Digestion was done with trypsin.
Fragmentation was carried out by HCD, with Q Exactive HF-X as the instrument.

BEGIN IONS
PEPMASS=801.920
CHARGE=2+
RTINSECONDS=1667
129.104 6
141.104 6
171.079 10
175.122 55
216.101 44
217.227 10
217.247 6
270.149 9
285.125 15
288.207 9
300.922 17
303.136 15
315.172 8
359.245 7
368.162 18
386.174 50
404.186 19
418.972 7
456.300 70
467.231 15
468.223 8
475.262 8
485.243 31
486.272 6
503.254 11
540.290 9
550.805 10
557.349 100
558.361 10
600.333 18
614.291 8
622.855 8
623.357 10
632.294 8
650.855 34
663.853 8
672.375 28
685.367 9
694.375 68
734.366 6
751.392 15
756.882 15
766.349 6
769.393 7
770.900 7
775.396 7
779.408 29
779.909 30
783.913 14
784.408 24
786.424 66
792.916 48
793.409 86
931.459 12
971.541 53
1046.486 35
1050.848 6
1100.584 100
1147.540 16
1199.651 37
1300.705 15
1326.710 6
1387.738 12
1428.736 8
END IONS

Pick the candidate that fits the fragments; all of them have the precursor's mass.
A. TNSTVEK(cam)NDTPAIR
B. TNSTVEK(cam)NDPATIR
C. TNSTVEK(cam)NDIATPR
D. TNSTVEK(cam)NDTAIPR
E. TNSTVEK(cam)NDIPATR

Which one? A, TNSTVEK(cam)NDTPAIR.

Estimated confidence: fairly confident, 90%
Fragment assignments: y(1) (175.122), b(2) (216.101), int TPA (270.149), b(3)-H2O (285.125), y(2) (288.207), b(3) (303.136), int EK(cam) (315.172), y(3) (359.245), b(4)-H2O (386.174), b(4) (404.186), y(4) (456.300), a(5) (475.262), b(5)-H2O (485.243), y(8)^2+ (486.272), b(5) (503.254), y(5) (557.349), y(10)^2+ (600.333), b(6)-H2O (614.291), b(6) (632.294), y(11)^2+ (650.855), y(6) (672.375), y(12)-H2O^2+ (685.367), y(12)^2+ (694.375), y(13)^2+ (751.392), y(7)-NH3 (769.393), y(7) (786.424), p-H2O^2+ (792.916), p-NH3^2+ (793.409), b(8) (931.459), y(8) (971.541), b(9) (1046.486), y(9) (1100.584), b(10) (1147.540), y(10) (1199.651), y(11) (1300.705), y(12) (1387.738)